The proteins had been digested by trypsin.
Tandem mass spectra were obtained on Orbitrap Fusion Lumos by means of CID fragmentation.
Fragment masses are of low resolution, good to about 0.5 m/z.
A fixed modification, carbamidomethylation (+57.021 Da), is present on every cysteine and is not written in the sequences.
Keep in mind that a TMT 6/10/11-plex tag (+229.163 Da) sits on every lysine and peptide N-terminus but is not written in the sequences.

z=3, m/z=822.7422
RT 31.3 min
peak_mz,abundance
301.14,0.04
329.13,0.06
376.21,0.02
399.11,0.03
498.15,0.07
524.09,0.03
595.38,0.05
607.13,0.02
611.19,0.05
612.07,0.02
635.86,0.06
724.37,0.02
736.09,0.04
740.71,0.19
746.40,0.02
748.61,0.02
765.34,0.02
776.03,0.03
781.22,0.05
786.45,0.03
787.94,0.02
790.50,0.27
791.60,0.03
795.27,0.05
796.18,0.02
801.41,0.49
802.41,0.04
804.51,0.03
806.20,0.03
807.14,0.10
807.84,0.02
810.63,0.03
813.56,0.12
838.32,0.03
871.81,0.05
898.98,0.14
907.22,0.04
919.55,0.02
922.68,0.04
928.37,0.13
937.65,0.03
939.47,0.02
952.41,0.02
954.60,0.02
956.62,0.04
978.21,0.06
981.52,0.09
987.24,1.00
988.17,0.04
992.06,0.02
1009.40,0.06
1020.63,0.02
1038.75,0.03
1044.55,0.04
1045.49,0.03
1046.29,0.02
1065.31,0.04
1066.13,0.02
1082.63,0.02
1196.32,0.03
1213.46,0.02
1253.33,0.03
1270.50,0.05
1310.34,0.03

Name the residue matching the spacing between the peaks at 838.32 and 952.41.
It works out to 114.09, which fits asparagine (N) (residue mass 114.04).

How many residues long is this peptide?
21 residues in total.

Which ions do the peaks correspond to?
399.11 [y3], 498.15 [y4], 607.13 [y11^2+], 611.19 [y5], 612.07 [y5 13C], 635.86 [y12^2+], 724.37 [y6], 838.32 [y7], 871.81 [b15^2+], 907.22 [b6], 928.37 [b16^2+], 952.41 [y8], 981.52 [y19-18^2+], 1009.40 [y9], 1065.31 [b8], 1066.13 [b8 13C], 1196.32 [b9], 1213.46 [y11], 1253.33 [b10], 1270.50 [y12]

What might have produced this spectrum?
EQSTTMASMGGFGNNIIVSHR
Confidence: very strong

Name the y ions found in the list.
y3, y4, y5, y6, y7, y8, y9, y11 and y12.

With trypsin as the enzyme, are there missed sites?
The peptide contains none.

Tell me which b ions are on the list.
b6, b8, b9, b10, b15 and b16.

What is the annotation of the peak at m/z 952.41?
It is y8 at m/z 952.41: the last 8 residues (NNIIVSHR), charge 1+.